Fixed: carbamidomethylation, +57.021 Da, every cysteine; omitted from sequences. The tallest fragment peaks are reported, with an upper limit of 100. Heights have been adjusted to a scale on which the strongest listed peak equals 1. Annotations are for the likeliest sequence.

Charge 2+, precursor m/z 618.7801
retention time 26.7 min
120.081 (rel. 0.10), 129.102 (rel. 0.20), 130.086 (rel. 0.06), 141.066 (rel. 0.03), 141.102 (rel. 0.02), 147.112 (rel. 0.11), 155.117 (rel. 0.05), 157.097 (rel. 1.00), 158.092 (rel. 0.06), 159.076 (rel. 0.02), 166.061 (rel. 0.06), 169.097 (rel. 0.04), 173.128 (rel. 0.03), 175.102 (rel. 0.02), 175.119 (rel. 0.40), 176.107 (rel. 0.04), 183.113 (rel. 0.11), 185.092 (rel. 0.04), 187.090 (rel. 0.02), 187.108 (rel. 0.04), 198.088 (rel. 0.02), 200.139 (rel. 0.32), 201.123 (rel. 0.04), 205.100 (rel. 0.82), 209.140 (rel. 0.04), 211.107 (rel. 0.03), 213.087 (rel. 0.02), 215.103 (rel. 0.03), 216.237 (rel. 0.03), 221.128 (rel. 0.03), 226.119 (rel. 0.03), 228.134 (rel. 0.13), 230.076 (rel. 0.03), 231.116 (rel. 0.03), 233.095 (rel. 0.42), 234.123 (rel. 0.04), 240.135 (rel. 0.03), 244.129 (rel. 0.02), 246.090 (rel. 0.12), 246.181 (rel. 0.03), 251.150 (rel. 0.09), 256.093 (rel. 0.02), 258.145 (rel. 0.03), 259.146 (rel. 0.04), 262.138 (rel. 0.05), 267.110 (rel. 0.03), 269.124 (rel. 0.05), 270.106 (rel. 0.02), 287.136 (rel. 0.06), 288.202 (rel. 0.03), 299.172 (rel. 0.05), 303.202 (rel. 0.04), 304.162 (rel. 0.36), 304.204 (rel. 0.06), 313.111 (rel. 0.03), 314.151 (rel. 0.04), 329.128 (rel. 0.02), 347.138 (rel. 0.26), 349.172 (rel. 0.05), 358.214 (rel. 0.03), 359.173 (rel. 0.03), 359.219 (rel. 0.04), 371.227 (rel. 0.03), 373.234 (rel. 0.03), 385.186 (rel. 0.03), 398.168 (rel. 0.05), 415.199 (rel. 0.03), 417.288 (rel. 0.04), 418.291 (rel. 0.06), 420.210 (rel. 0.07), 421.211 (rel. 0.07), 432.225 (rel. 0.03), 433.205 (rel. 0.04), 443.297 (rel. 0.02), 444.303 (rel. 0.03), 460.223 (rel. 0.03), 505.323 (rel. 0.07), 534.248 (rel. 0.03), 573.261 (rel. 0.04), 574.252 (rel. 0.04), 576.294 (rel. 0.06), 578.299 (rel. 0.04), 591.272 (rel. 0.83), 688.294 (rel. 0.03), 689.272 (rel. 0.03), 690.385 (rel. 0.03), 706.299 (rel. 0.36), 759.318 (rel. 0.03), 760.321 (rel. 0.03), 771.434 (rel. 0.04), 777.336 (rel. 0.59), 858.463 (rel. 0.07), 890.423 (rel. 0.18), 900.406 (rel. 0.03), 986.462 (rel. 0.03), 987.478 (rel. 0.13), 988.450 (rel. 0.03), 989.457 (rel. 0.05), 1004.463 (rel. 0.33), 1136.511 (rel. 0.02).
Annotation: y1 +R = 175.119 | y2 +E = 304.162 | y3 +E = 433.205 | y4 +T = 534.248 | y5 +G = 591.272 | y6 +N(deam) = 706.299 | y7 +A = 777.336 | y8 +L = 890.423 | y9 +N = 1004.463 | b2 +TM = 233.095 | b3 +N = 347.138 | b4 +L = 460.223 | y1-NH3 = 158.092 | y2-NH3 = 287.136 | y5-H2O = 573.261 | y5-NH3 = 574.252 | y6-H2O = 688.294 | y6-NH3 = 689.272 | y7-H2O = 759.318 | y9-H2O = 986.462 | b3-H2O = 329.128 | a2 = 205.100 | a4 = 432.225 | int GT-H2O = 141.066 | int GT = 159.076 | int NL-CO = 200.139 | int NL = 228.134 | int MN = 246.090 | int NLA = 299.172 | int MNL = 359.173
Potential peptides: {"TMNLAN(deam)GTEER": "very high"}
Modifications: deamidation on N6
Precursor error: +0.3 ppm
Matched intensity: 58%
Bonds covered: 9 of 10
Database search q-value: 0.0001
From protein: Aerobic respiration control protein ArcA (arcA, B4EY55)
Residues: 121-131
Neutral mass: 1235.546 Da
Order not shown by the fragments: T1-M2

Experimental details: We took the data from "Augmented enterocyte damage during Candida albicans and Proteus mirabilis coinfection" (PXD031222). Species listed for the study: Candida albicans and Proteus mirabilis HI4320. Recorded for this sample: strain: HI4320; medium: KBM cell culture medium; treatment: none (unconditioned medium); time: 5 h. Digestion enzyme: trypsin. The mass spectrometer was Q Exactive HF.